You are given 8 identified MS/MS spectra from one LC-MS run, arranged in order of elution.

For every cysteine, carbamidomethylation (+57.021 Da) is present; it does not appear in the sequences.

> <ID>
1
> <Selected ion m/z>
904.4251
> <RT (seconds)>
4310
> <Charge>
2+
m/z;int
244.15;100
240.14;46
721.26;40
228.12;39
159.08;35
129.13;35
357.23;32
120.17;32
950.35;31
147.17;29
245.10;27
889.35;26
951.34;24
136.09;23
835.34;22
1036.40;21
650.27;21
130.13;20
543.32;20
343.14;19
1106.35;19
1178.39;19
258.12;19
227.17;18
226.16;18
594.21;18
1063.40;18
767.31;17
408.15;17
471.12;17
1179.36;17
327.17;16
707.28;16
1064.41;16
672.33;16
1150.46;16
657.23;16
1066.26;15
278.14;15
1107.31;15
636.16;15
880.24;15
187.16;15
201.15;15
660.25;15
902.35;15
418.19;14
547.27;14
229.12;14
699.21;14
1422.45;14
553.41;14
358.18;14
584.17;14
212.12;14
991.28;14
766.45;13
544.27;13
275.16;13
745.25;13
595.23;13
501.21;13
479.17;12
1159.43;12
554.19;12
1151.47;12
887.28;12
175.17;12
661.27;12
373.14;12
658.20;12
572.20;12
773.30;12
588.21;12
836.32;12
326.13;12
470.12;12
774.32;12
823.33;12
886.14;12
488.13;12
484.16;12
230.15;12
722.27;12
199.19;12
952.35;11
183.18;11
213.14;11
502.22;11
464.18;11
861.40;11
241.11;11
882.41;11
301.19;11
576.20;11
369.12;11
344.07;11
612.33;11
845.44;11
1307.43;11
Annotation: {"147.17": "y(1)", "244.15": "y(2)", "357.23": "y(3)", "543.32": "y(4)", "672.33": "y(5)", "835.34": "y(6)", "950.35": "y(7)", "1063.40": "y(8)", "258.12": "b(3)", "501.21": "b(5)", "745.25": "b(7)", "129.13": "y(1)-H2O", "226.16": "y(2)-H2O", "227.17": "y(2)-NH3", "240.14": "b(3)-H2O", "369.12": "b(4)-NH3", "484.16": "b(5)-NH3", "612.33": "b(6)-H2O", "136.09": "imm(Y)", "836.32": "y(6) isotope"}
Top hit: GTVQDEDIDYEWLPK
Estimated confidence: almost certain

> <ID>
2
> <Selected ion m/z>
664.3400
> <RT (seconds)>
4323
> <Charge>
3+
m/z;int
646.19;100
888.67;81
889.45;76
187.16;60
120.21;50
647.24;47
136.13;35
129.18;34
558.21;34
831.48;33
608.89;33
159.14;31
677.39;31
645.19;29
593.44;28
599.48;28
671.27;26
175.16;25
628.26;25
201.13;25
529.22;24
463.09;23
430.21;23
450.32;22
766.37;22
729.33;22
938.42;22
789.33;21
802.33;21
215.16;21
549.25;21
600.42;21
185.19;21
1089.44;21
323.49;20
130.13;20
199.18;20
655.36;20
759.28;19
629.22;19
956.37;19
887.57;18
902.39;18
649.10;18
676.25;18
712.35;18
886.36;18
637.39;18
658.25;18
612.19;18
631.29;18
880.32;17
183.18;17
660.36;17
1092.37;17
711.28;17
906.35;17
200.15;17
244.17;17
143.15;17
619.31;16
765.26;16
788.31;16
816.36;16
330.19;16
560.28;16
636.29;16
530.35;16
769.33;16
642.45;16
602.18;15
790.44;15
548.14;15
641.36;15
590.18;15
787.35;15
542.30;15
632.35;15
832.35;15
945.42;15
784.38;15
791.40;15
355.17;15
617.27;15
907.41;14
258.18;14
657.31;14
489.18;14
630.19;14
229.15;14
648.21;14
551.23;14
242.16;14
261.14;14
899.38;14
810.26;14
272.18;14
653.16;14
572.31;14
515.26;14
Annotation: {"175.16": "y(1)", "549.25": "y(5)", "646.19": "y(6)", "759.28": "y(7)", "906.35": "y(8)", "229.15": "b(2)", "187.16": "b(4)^2", "729.33": "b(8)", "899.38": "b(10)", "450.32": "b(10)^2", "956.37": "b(11)", "355.17": "b(4)-H2O", "201.13": "a(2)", "120.21": "imm(F)", "647.24": "y(6) isotope"}
Top hit: EVSGASVVVAGEFLPGSTER
Estimated confidence: almost certain

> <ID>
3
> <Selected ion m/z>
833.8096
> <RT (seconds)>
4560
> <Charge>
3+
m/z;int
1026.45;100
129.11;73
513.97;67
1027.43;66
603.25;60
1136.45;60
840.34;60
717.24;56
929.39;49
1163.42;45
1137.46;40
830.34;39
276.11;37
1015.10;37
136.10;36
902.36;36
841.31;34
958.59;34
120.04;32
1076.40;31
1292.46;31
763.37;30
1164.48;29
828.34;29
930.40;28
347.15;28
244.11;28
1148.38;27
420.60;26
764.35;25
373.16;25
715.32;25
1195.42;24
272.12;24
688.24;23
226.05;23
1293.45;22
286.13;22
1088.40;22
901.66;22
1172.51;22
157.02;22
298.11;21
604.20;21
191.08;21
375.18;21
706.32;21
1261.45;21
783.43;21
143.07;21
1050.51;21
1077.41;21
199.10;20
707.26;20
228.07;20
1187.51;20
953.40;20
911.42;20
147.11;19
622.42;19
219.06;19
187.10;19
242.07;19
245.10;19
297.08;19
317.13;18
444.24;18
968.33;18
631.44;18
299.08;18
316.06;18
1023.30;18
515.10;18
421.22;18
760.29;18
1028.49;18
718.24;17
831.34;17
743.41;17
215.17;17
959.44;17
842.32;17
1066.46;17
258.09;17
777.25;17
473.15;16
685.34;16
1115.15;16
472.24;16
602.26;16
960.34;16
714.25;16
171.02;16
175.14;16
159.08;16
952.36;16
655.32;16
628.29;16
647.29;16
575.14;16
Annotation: {"147.11": "y(1)", "244.11": "y(2)", "473.15": "y(4)", "602.26": "y(5)", "715.32": "y(6)", "828.34": "y(7)", "929.39": "y(8)", "1026.45": "y(9)", "513.97": "y(9)^2", "272.12": "b(3)", "777.25": "b(8)", "1148.38": "b(11)", "1261.45": "b(12)", "631.44": "b(12)^2", "129.11": "y(1)-H2O", "226.05": "y(2)-H2O", "911.42": "y(8)-H2O", "136.10": "imm(Y)", "930.40": "y(8) isotope", "1027.43": "y(9) isotope"}
Top hit: GDVYASAIKNELLVPTILETKPK
Estimated confidence: almost certain

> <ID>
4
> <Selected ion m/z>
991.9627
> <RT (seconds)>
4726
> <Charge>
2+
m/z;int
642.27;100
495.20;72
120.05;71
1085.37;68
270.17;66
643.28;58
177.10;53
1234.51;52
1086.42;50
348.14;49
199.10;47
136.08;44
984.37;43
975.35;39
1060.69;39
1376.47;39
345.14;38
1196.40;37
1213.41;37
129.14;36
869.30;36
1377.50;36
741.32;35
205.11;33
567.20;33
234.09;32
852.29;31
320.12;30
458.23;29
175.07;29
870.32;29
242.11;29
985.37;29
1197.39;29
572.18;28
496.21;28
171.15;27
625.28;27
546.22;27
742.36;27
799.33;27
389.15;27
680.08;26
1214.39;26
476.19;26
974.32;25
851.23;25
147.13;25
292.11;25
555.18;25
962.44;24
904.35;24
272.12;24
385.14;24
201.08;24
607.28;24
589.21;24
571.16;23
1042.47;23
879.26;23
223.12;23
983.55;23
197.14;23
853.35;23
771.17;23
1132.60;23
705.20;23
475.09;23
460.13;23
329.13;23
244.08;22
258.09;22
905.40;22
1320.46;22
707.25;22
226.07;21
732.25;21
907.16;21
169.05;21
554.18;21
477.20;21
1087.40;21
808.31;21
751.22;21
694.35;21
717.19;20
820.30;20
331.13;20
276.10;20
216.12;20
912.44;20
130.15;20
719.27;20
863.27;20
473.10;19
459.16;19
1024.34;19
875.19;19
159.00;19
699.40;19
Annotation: {"147.13": "y(1)", "234.09": "y(2)", "348.14": "y(3)", "495.20": "y(4)", "642.27": "y(5)", "741.32": "y(6)", "869.30": "y(7)", "984.37": "y(8)", "1085.37": "y(9)", "1213.41": "y(10)", "1376.47": "y(11)", "205.11": "b(2)", "320.12": "b(3)", "607.28": "b(6)", "129.14": "y(1)-H2O", "216.12": "y(2)-H2O", "331.13": "y(3)-NH3", "625.28": "y(5)-NH3", "389.15": "b(4)-H2O", "476.19": "b(5)-H2O", "589.21": "b(6)-H2O", "177.10": "a(2)", "292.11": "a(3)", "120.05": "imm(F)", "136.08": "imm(Y)", "496.21": "y(4) isotope", "985.37": "y(8) isotope", "1086.42": "y(9) isotope", "1214.39": "y(10) isotope", "1377.50": "y(11) isotope"}
Top hit: GFDSSLYQTDQVFFNSK
Estimated confidence: almost certain

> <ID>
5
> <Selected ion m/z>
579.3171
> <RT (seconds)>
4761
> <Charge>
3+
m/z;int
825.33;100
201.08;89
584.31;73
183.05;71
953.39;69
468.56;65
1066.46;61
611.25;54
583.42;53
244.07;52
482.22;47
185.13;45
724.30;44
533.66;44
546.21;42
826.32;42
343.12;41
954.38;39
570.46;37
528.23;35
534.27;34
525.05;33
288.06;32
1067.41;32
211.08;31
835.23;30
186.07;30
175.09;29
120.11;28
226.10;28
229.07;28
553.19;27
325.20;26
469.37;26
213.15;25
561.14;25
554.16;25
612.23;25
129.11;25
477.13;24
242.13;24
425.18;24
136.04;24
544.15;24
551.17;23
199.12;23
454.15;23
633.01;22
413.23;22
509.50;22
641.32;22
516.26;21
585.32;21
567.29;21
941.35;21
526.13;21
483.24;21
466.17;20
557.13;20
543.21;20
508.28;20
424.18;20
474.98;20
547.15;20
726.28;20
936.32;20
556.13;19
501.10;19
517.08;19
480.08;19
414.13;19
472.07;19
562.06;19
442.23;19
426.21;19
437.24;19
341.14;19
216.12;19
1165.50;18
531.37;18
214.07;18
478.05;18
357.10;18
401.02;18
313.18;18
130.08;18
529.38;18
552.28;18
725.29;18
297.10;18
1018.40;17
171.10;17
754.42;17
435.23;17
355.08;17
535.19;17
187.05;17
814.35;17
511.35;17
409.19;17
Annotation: {"175.09": "y(1)", "288.06": "y(2)", "425.18": "y(3)", "213.15": "y(3)^2", "482.22": "y(4)", "611.25": "y(5)", "724.30": "y(6)", "825.33": "y(7)", "413.23": "y(7)^2", "953.39": "y(8)", "477.13": "y(8)^2", "1066.46": "y(9)", "533.66": "y(9)^2", "1165.50": "y(10)", "583.42": "y(10)^2", "633.01": "y(11)^2", "754.42": "y(13)^2", "229.07": "b(2)", "472.07": "b(4)", "553.19": "b(5)-H2O", "201.08": "a(2)", "543.21": "a(5)", "483.24": "y(4) isotope", "612.23": "y(5) isotope", "725.29": "y(6) isotope", "826.32": "y(7) isotope", "954.38": "y(8) isotope", "1067.41": "y(9) isotope"}
Top hit: EVENVVLQTLEGHLR
Estimated confidence: almost certain

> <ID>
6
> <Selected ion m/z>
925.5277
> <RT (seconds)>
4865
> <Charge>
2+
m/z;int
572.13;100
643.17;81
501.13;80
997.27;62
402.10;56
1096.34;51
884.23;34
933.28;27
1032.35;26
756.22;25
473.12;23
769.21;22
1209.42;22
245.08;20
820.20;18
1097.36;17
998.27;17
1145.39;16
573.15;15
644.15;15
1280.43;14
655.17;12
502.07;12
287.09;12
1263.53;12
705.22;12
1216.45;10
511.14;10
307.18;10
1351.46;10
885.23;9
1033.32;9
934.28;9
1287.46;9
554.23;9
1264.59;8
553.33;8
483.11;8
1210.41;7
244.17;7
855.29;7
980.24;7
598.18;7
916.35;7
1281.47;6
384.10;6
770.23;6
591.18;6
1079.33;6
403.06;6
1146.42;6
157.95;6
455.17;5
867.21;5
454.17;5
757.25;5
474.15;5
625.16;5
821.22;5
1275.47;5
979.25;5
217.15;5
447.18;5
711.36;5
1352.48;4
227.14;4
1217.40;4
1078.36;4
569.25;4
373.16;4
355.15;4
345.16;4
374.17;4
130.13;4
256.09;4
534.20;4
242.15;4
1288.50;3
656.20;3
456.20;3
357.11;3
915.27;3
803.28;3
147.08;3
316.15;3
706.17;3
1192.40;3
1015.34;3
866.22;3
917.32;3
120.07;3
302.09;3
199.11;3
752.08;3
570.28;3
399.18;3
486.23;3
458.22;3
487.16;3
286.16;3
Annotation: {"147.08": "y(1)", "244.17": "y(2)", "357.11": "y(3)", "553.33": "y(5)", "711.36": "y(7)", "1263.53": "y(12)", "486.23": "b(5)", "130.13": "y(1)-NH3", "227.14": "y(2)-NH3", "569.25": "b(6)-H2O", "458.22": "a(5)", "120.07": "imm(F)", "1264.59": "y(12) isotope"}
Top hit: IGPFATPDVIQSAPVLPK
Estimated confidence: highly likely

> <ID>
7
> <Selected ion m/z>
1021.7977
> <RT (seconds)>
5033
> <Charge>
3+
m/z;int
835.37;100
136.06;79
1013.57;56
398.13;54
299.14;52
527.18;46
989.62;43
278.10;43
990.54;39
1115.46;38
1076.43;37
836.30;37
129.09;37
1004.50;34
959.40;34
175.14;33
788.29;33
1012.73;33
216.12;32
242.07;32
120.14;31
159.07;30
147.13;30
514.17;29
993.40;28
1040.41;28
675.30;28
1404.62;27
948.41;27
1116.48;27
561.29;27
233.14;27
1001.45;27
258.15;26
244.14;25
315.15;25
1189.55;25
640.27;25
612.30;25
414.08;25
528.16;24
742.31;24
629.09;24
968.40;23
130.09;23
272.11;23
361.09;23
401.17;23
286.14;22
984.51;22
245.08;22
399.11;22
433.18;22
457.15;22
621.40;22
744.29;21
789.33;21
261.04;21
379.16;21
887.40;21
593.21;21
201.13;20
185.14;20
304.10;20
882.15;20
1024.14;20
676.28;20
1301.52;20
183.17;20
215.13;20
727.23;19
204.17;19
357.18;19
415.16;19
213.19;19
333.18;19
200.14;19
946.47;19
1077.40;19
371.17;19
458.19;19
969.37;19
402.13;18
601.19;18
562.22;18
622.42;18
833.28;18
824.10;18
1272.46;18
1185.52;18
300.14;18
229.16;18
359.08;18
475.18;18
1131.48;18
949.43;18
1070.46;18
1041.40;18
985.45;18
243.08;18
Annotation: {"175.14": "y(1)", "304.10": "y(2)", "433.18": "y(3)", "561.29": "y(4)", "675.30": "y(5)", "788.29": "y(6)", "887.40": "y(7)", "1001.45": "y(8)", "1115.46": "y(9)", "989.62": "y(16)^2", "1185.52": "y(19)^2", "278.10": "b(2)", "379.16": "b(3)", "286.14": "y(2)-H2O", "261.04": "b(2)-NH3", "361.09": "b(3)-H2O", "882.15": "y(14)^2 or b(15)^2", "1301.52": "y(10) or b(11)", "120.14": "imm(F)", "136.06": "imm(Y)", "159.07": "imm(W)", "789.33": "y(6) isotope", "1116.48": "y(9) isotope"}
Top hit: YNTADEDNYSQVTNFWNNVLNKEER
Estimated confidence: almost certain

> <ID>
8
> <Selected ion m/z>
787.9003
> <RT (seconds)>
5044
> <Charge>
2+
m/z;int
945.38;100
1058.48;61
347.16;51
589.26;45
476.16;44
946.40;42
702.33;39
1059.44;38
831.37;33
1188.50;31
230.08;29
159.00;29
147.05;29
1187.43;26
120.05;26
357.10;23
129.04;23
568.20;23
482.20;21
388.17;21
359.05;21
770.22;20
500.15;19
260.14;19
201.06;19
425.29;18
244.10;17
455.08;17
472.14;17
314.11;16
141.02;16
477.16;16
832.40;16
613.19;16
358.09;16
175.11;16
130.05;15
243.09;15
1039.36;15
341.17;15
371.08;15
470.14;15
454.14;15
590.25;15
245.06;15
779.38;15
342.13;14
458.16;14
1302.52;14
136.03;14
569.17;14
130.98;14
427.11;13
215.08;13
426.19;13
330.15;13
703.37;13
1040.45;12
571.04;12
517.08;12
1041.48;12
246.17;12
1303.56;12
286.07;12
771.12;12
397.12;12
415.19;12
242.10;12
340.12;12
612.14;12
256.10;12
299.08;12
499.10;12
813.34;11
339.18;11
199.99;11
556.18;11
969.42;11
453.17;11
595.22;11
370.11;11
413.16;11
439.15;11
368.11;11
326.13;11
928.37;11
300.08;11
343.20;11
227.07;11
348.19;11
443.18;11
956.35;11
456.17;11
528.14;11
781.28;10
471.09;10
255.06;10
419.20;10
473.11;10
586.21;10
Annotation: {"147.05": "y(1)", "260.14": "y(2)", "347.16": "y(3)", "476.16": "y(4)", "589.26": "y(5)", "702.33": "y(6)", "831.37": "y(7)", "945.38": "y(8)", "1058.48": "y(9)", "1187.43": "y(10)", "1302.52": "y(11)", "159.00": "b(2)", "388.17": "b(4)", "517.08": "b(5)", "129.04": "y(1)-H2O", "242.10": "y(2)-H2O", "243.09": "y(2)-NH3", "330.15": "y(3)-NH3", "458.16": "y(4)-H2O", "813.34": "y(7)-H2O", "928.37": "y(8)-NH3", "141.02": "b(2)-H2O", "255.06": "b(3)-H2O", "256.10": "b(3)-NH3", "370.11": "b(4)-H2O", "371.08": "b(4)-NH3", "499.10": "b(5)-H2O", "500.15": "b(5)-NH3", "612.14": "b(6)-H2O", "613.19": "b(6)-NH3", "477.16": "y(4) isotope", "590.25": "y(5) isotope", "703.37": "y(6) isotope", "832.40": "y(7) isotope", "946.40": "y(8) isotope", "1059.44": "y(9) isotope", "1303.56": "y(11) isotope"}
Top hit: GTNDELNELLESLK
Estimated confidence: almost certain

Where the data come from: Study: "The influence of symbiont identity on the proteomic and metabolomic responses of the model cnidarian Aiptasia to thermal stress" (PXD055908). Taxon: Exaiptasia diaphana. Sample conditions: material: host tissue fraction (symbionts removed). The digest was prepared with trypsin. MS2 spectra: HCD, acquired on Orbitrap Fusion Lumos. Fragments were measured at unit resolution, so match them within 0.5 m/z.